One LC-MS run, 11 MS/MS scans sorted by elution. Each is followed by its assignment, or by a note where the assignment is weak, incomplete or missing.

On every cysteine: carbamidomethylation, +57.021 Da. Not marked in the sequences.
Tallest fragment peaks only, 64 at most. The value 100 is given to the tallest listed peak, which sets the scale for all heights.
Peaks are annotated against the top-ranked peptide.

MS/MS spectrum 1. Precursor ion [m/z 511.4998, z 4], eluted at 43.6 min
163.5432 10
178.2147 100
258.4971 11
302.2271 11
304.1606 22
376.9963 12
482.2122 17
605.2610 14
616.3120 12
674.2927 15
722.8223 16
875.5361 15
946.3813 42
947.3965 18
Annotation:
y2 304.1606
y12 3+ 482.2122
y4 605.2610
y11 2+ 674.2927
y12 2+ 722.8223
y7 946.3813
Assignment: K(gg)IKDPDASKPEDWDER
Conf.: uncertain, 60%
Alternative assignments: KIK(gg)DPDASKPEDWDER, outside chance, 25%
The site of the modification is ambiguous.
From protein: Calreticulin (CALR, P27797)
Neutral mass: 2041.970 Da

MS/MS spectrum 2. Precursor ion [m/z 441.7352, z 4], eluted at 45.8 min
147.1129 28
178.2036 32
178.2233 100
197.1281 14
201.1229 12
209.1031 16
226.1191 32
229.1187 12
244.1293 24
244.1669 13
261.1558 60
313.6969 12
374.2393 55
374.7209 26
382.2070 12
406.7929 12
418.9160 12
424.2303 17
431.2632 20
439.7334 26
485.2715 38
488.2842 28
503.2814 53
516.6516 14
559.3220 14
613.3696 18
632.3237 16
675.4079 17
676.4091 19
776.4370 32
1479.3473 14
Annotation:
y1 147.1129
int(ID-CO) 201.1229
int(ID) 229.1187
y2-NH3 244.1293
y2 261.1558
y3 374.2393
y4-H2O 485.2715
y4 503.2814
b4 613.3696
y5 632.3237
b5 776.4370
Assignment: IKEK(gg)YIDQEELNK
Conf.: probable, 90%
Alternative assignments: IK(gg)EKYIDQEELNK, outside chance, 5%
The site of the modification is ambiguous.
Precursor mass error: +0.9 ppm
Neutral mass: 1762.912 Da

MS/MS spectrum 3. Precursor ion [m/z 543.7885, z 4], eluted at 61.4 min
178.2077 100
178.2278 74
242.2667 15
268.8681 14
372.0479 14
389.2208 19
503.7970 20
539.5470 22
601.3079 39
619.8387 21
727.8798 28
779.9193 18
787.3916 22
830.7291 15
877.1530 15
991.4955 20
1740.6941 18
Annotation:
b6 2+ 389.2208
y5 601.3079
b11 2+ 619.8387
b13-H2O 2+ 727.8798
y7 787.3916
y9 991.4955
Assignment: RLLQEHSGIFGFSVSHTTR
Conf.: probable, 90%
Alternative assignments: nothing close
Precursor mass error: +0.6 ppm
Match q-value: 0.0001
From protein: Guanylate kinase (GUK1, Q16774)
Neutral mass: 2171.125 Da

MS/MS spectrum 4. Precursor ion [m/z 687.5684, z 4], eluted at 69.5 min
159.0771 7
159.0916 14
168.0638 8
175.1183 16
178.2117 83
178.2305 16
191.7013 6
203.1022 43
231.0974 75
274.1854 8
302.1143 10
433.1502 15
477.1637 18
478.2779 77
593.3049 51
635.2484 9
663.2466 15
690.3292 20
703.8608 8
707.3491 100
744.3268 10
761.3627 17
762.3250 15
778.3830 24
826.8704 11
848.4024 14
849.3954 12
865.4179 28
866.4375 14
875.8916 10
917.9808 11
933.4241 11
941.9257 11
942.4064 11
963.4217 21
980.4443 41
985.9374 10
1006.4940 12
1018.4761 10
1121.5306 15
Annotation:
int(SA) 159.0771
imm W 159.0916
y1 175.1183
a2 203.1022
b2 231.0974
y2 274.1854
int(DW) 302.1143
b4 477.1637
y4 478.2779
y5 593.3049
a5 635.2484
b5 663.2466
y6-NH3 690.3292
y6 707.3491
y7-NH3 761.3627
y7 778.3830
y8 865.4179
b15-NH3 2+ 875.8916
b16 2+ 941.9257
y9-NH3 963.4217
y9 980.4443
Assignment: TEMDWVLK(gg)HSGPNSADSANDGFVR
Conf.: secure, 99%
Alternative assignments: nothing close
Precursor mass error: +1.4 ppm
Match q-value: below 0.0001
From protein: Heterogeneous nuclear ribonucleoprotein F (HNRNPF, P52597)
Neutral mass: 2746.244 Da

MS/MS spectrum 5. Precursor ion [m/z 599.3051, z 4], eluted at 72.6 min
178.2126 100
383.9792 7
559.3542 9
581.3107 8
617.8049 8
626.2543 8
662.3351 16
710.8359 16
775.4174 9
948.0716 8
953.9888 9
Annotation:
y11 2+ 617.8049
y6 662.3351
y13 2+ 710.8359
y7 775.4174
Assignment: K(gg)KAVQFGTGELCDAISAVEEK
Conf.: outside chance, 30%
Alternative assignments: KK(gg)AVQFGTGELCDAISAVEEK, outside chance, 30%
The site of the modification is ambiguous.
Neutral mass: 2393.191 Da

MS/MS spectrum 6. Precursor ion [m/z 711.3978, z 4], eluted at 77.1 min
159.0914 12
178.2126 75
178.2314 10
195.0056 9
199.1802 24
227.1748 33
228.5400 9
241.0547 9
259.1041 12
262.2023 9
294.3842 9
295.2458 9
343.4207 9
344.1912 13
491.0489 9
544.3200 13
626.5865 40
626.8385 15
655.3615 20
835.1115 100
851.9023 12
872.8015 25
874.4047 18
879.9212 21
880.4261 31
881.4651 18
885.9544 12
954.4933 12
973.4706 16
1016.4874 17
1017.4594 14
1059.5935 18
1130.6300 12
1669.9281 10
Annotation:
a2 199.1802
b2 227.1748
y23 4+ 626.5865
y23 4+ M+1 626.8385
y11-H2O 2+ 655.3615
y23 3+ 835.1115
y24 3+ 872.8015
y16 2+ 885.9544
y17 2+ 954.4933
Assignment: LLLPGELAKHAVSEGTK(gg)AVTKYTSSK
Conf.: outside chance, 20%
Alternative assignments: LLLPGELAKHAVSEGTKAVTKYTSSK(gg), outside chance, 20%; LLLPGELAKHAVSEGTKAVTK(gg)YTSSK, outside chance, 15%
The site of the modification is ambiguous.
Neutral mass: 2841.562 Da

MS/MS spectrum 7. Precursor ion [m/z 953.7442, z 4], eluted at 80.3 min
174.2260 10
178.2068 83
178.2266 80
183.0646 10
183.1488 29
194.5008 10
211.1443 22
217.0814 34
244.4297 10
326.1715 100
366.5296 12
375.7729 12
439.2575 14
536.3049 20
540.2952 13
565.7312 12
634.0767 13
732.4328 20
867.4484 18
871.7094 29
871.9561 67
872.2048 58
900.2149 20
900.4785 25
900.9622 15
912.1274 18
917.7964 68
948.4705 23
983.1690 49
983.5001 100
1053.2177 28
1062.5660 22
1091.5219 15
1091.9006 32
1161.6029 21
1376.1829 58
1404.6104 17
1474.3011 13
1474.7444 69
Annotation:
b2 217.0814
int(PLD) 326.1715
int(LPLD) 439.2575
int(PLDPL) 536.3049
b5 540.2952
y16 2+ 900.9622
y25 3+ 917.7964
y10 948.4705
y27 3+ 983.1690
y27 3+ M+1 983.5001
y29 3+ 1053.2177
y19 2+ 1062.5660
y32 3+ 1161.6029
y25 2+ 1376.1829
Assignment: SELPLDPLPVPTEEGNPLLK(gg)HYRGPAGDATVASEK
Conf.: favoured, 80%
Alternative assignments: SELPLDPLPVPTEEGNPLLKHYRGPAGDATVASEK(gg), outside chance, 10%
The site of the modification is ambiguous.
From protein: Neutral amino acid transporter B(0) (SLC1A5, Q15758)
Neutral mass: 3810.948 Da

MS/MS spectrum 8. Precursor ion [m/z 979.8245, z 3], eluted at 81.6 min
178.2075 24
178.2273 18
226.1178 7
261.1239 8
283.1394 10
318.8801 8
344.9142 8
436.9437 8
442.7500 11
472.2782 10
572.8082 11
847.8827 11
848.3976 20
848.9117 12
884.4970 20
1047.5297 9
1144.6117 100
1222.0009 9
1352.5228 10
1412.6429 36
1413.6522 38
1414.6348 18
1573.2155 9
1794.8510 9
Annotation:
int(PQ) 226.1178
int(PY) 261.1239
int(PQG) 283.1394
y7 2+ 442.7500
y9 2+ 572.8082
b15 2+ 847.8827
y7 884.4970
b9 1047.5297
y9 1144.6117
b12 1412.6429
b12 M+1 1413.6522
Assignment: RGPFELEAFYSDPQGVPYPEAK(gg)IGR
Conf.: uncertain, 60%
Alternative assignments: nothing close
Neutral mass: 2936.452 Da

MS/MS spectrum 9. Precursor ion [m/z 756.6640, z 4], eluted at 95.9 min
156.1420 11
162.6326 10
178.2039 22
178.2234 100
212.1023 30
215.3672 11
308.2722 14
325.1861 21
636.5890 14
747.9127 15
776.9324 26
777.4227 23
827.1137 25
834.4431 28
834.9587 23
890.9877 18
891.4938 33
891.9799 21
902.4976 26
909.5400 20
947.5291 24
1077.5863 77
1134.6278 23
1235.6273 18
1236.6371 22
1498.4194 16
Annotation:
int(PNL) 325.1861
y13 2+ 776.9324
y14 2+ 834.4431
y15 2+ 890.9877
y15 2+ M+1 891.4938
y8 902.4976
y16 2+ 947.5291
y18 2+ 1077.5863
Assignment: LGLDFPNLPYLIDGTHK(gg)ITQSNAILR
Conf.: uncertain, 60%
Alternative assignments: nothing close
Neutral mass: 3022.627 Da

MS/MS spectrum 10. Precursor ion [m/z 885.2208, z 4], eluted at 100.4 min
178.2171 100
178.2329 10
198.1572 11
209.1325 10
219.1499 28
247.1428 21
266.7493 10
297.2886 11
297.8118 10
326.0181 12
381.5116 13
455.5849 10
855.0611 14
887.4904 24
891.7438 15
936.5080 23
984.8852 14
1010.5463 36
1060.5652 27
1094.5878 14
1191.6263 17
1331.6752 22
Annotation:
a2 219.1499
b2 247.1428
y8 887.4904
y17 2+ 936.5080
y19 2+ 1060.5652
y21 2+ 1191.6263
Assignment: FVIGNGK(gg)NLVDFTFVENVVHGHILAAEQLSR
Conf.: uncertain, 60%
Alternative assignments: nothing close
Neutral mass: 3536.854 Da

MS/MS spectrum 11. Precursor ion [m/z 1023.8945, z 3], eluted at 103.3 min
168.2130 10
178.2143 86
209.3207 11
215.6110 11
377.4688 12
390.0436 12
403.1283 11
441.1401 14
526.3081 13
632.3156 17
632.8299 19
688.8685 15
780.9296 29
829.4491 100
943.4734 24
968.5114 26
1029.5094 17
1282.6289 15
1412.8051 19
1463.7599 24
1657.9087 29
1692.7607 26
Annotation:
b6 526.3081
y14 2+ 780.9296
y15 2+ 829.4491
y8 968.5114
b13 1412.8051
y13 1463.7599
y15 1657.9087
Assignment: LGGIGQFLAK(gg)AIEPPPLDAVIEAEHTLR
Conf.: uncertain, 60%
Alternative assignments: nothing close
Neutral mass: 3068.662 Da

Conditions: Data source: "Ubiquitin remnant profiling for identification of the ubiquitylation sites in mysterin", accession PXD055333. The sample analysed here came from Homo sapiens. Conditions of this sample: strain: HEK293T; material: cells; genotype: mysterin RING finger and RZ finger mutant (H4014N/H4509A) overexpression; extract: K-ε-GG ubiquitin remnant peptide enrichment. The peptides come from proteins digested with trypsin. MS instrument: Orbitrap Fusion Lumos | fragmentation: HCD.